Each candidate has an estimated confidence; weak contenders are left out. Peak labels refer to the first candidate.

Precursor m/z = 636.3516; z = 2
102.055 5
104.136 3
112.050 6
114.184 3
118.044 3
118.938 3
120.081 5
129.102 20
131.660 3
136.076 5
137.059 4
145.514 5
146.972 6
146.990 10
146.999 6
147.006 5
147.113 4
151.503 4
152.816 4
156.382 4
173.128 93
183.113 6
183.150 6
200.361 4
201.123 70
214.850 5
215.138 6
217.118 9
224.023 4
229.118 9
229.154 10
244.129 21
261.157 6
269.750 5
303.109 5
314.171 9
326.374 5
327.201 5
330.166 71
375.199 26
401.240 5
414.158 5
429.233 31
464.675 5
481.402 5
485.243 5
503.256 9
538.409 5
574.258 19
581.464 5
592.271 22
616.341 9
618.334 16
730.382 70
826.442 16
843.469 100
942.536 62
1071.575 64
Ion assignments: 843.469 y7 | 173.128 a2 | 330.166 b3 | 201.123 b2 | 730.382 y6 | 1071.575 y9 | 942.536 y8 | 429.233 b4 | 375.199 y3 | 244.129 y2-NH3 | 129.102 y1-H2O | 826.442 y7-NH3 | 503.256 y4 | 229.118 internal EV | 616.341 y5 | 183.113 b2-H2O | 261.157 y2 | 485.243 y4-H2O | 401.240 a4 | 102.055 imm E | 327.201 internal VLN | 147.113 y1
Ranking: {"SLEVLNLQNNK": "confident, 99%"}
Modifications: none
Formula: C54H94N16O19
Theoretical neutral mass: 1270.6881 Da
Error: +0.4 ppm
Backbone bonds with an ion: 9 of 10
Observed mass: 1270.689 Da
Stretches of unproven order: S1-L2

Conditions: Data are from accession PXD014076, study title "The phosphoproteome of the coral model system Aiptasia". organism=Exaiptasia diaphana. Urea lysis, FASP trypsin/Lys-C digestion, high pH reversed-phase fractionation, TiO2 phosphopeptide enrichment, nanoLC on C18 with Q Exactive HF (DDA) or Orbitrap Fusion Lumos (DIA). Sample details: material: whole anemones; extract: TiO2 phosphopeptide enrichment after high pH fractionation. Enzyme: trypsin. Note that fragments of known charge are reported as if singly charged.